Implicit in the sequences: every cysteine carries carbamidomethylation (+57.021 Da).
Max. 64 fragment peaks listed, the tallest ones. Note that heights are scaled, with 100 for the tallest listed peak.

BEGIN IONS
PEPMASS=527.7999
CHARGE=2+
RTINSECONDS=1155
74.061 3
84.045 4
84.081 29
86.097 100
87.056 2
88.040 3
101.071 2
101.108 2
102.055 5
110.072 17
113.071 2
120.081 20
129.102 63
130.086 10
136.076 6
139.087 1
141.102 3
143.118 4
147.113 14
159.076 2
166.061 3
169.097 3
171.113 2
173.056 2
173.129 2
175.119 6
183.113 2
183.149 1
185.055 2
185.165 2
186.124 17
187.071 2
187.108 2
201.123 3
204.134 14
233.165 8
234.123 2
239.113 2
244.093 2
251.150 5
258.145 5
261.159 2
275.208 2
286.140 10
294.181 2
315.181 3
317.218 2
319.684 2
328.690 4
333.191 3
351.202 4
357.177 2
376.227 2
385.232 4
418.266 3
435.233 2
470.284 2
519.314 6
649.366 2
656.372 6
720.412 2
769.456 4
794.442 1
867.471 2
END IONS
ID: IFNELYKK - 0.90
Chemical formula: C51H79N11O13; Monoisotopic mass: 1053.5859 Da; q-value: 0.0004; Measured neutral mass: 1053.585 Da; Residues the ladder does not order: I1-F2, N3-Y6
Identified fragments: 86.097 immonium L/I, 129.102 y1-18, 84.081 immonium K-17, 120.081 immonium F, 147.113 y1, 130.086 y1-17, 233.165 a2, 136.076 immonium Y, 102.055 immonium E, 84.045 immonium E-18, 275.208 y2, 261.159 b2, 87.056 immonium N, 357.177 int. NEL, 101.108 immonium K, 794.442 y6

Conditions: Taxonomy: Aliivibrio salmonicida LFI1238. Sample details: strain: LFI1238; medium: minimal medium with 1% beta-chitin as sole carbon source; time: mid-exponential phase. Protease: trypsin. Instrument: Q Exactive; fragmentation: HCD.